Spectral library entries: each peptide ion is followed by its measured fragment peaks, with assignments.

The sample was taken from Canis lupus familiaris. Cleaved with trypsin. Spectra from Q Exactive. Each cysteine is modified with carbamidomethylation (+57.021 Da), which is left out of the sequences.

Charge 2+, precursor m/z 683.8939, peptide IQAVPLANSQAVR
* 955.532 | 1000 = y9
* 313.187 | 617 = b3
* 242.150 | 411 = b2
* 1125.638 | 185 = y11
* 217.134 | 87
* 1054.599 | 73 = y10
* 131.118 | 72
* 350.172 | 71
* 384.260 | 66 = a4
* 245.128 | 57
* 299.172 | 53 = int(QAV)
* 1019.494 | 52
* 478.272 | 49 = y9++
* 1002.469 | 48
* 225.123 | 43 = b2-NH3
* 745.396 | 38 = y7
* 412.258 | 37 = b4
* 938.514 | 37 = y9-NH3
* 1001.485 | 35
* 200.103 | 23 = int(QA)
* 313.223 | 20
* 674.357 | 18 = y6
* 175.118 | 16 = y1
* 858.493 | 15
* 211.144 | 14 = int(PL)
* 149.045 | 13
* 501.240 | 12
* 225.043 | 12
* 282.148 | 11
* 253.119 | 11
* 172.233 | 11
* 214.153 | 10 = a2
* 155.082 | 10
Reliability: 0.99

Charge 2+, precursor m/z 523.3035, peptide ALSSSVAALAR
* 861.478 | 1000 = y9
* 157.134 | 923 = a2
* 185.128 | 414 = b2
* 501.314 | 410 = y5
* 774.443 | 293 = y8
* 687.416 | 230 = y7
* 600.383 | 175 = y6
* 430.278 | 118 = y4
* 175.119 | 114 = y1
* 301.061 | 58
* 825.455 | 51
* 157.122 | 51
* 359.240 | 39 = y3
* 114.800 | 35
Reliability: 0.99

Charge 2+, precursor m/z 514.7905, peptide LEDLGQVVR
* 786.448 | 1000 = y7
* 215.140 | 700 = a2
* 558.334 | 477 = y5
* 671.420 | 420 = y6
* 915.491 | 278 = y8
* 243.133 | 232 = b2
* 358.161 | 227 = b3
* 175.120 | 198 = y1
* 120.080 | 104
* 274.190 | 94 = y2
* 780.350 | 82
* 139.838 | 61
Reliability: 0.99

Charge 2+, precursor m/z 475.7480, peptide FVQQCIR
* 120.081 | 1000 = imm. F
* 704.351 | 793 = y5
* 219.150 | 606 = a2
* 175.119 | 316 = y1
* 576.295 | 234 = y4
* 343.674 | 208
* 136.075 | 166
* 129.102 | 158
* 687.322 | 157 = y5-NH3
* 247.145 | 140 = b2
* 272.172 | 139
* 448.238 | 78 = y3
* 803.416 | 66 = y6
* 374.683 | 61
* 235.144 | 50
* 466.246 | 50
* 402.219 | 47 = y6++
* 666.397 | 46
* 639.984 | 46
* 669.322 | 45
Reliability: 0.99

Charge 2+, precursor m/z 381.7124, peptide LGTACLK
* 649.333 | 1000 = y6
* 631.323 | 525 = y6-H2O
* 129.102 | 371 = y1-H2O
* 592.313 | 304 = y5
* 491.266 | 270 = y4
* 316.165 | 203 = y6-H2O++
* 147.112 | 202 = y1
* 420.229 | 179 = y3
* 136.075 | 176
* 171.112 | 145 = b2
* 246.125 | 135 = int(CL-CO)
* 143.117 | 133 = a2
* 130.086 | 131 = y1-NH3
* 489.267 | 124
* 333.124 | 76 = int(TAC)
* 565.314 | 70
* 173.091 | 66 = int(TA)
* 175.118 | 65
* 260.196 | 57 = y2
* 133.042 | 53 = imm. C(cam)
* 204.134 | 52
* 485.216 | 51 = b5-H2O
* 409.223 | 50
* 171.149 | 47
* 120.081 | 46
* 274.120 | 46 = int(CL)
* 132.080 | 46
* 187.085 | 43
* 390.144 | 40 = int(GTAC)
* 299.134 | 39
* 372.135 | 38
* 242.114 | 37
* 372.709 | 36 = parent-H2O++
* 155.081 | 36 = int(TA-H2O)
Reliability: 0.99